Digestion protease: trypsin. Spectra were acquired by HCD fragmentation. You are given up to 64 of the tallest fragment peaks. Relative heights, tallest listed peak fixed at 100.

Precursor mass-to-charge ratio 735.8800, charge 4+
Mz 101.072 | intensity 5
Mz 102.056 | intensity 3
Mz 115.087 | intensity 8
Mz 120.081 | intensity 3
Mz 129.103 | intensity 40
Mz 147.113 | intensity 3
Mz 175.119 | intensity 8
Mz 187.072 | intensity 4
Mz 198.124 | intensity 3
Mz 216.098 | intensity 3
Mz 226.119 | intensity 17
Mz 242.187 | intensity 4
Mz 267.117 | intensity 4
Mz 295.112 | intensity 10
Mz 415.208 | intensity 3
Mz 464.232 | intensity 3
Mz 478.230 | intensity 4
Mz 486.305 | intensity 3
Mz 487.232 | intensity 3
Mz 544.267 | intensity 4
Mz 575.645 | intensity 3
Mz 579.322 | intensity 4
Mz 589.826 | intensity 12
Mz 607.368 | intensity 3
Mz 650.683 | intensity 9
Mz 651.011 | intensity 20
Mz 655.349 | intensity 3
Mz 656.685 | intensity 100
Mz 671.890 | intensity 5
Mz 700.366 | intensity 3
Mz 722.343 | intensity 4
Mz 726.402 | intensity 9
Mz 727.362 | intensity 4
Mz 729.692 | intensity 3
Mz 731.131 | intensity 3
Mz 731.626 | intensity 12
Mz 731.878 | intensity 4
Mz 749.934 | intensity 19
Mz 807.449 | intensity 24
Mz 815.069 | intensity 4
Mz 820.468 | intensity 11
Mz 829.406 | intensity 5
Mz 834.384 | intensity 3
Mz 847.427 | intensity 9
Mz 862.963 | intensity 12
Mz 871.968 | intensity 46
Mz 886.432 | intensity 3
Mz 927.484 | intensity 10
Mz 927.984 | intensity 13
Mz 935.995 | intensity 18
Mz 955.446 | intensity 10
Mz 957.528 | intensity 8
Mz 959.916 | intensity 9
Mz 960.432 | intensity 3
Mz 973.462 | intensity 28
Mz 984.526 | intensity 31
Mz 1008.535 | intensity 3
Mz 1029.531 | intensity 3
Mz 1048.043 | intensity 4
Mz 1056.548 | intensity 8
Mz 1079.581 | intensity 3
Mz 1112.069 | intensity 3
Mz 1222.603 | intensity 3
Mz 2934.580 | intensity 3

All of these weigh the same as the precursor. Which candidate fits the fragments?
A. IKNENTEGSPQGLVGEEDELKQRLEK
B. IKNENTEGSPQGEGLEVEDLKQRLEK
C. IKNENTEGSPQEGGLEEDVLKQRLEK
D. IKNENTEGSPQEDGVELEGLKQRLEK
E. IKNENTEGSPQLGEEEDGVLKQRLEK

D, that is, IKNENTEGSPQEDGVELEGLKQRLEK. How many b and y ions does each candidate match? 13 for A, 13 for B, 14 for C, 18 for D and 13 for E.

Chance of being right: 99%
Fragment annotation:
101.07	imm(Q)
102.06	imm(E)
129.10	y1-18
147.11	y1
187.07	internal EG
198.12	internal PQ-28
216.10	internal NT
226.12	internal PQ
242.19	b2
415.21	b7^2+
478.23	b9-18^2+
486.31	y8^2+
487.23	b9^2+
607.37	y10^2+
656.69	y17^3+
671.89	y11^2+
700.37	b6
731.63	parent-17^4+
731.88	parent-17^4+ 13C
749.93	y13^2+
807.45	y14^2+
829.41	b7
862.96	y15-18^2+
871.97	y15^2+
886.43	b8
927.48	y16-17^2+
927.98	y16-17^2+ 13C
936.00	y16^2+
955.45	b9-18
973.46	b9
984.53	y17^2+
1048.04	y19-17^2+
1056.55	y19^2+
1112.07	y20-18^2+